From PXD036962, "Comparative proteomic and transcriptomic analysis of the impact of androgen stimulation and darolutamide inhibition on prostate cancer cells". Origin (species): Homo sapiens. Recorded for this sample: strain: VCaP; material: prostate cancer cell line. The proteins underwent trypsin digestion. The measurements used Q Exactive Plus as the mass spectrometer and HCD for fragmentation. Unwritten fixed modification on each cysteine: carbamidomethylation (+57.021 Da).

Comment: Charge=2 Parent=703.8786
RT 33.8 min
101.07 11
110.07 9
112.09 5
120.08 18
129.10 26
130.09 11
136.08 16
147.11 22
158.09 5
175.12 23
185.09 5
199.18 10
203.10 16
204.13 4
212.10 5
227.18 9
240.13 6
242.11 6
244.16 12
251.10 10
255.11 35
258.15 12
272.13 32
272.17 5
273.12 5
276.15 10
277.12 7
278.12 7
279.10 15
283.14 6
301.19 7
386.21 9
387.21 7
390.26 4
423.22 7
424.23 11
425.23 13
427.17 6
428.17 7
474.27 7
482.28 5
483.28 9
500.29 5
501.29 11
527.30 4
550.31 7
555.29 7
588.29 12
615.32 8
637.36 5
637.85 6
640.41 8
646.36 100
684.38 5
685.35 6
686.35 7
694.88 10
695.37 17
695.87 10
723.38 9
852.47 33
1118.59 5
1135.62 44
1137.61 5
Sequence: DRPSVPAPVQAGGR
P(correct): 0.90
Modified residues: none
Mass error: +0.0 ppm
Intensity explained: 43%
Bond coverage: 6 of 13
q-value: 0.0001
From protein: Centrosomal protein of 170 kDa protein B (CEP170B, Q9Y4F5)
Species: Homo sapiens
Neutral mass: 1405.743 Da
Fragment ions: y1 175.12 | y7 684.38 | y9 852.47 | y12 1135.62 | y13 2+ 646.36 | b2 272.13 | b5 555.29 | b7 723.38 | b11 1118.59 | y1-NH3 158.09 | y13-H2O 2+ 637.36 | y13-NH3 2+ 637.85 | b2-NH3 255.11 | a5 527.30 | int. PS 185.09 | immonium Q 101.07 | immonium R-NH3 112.09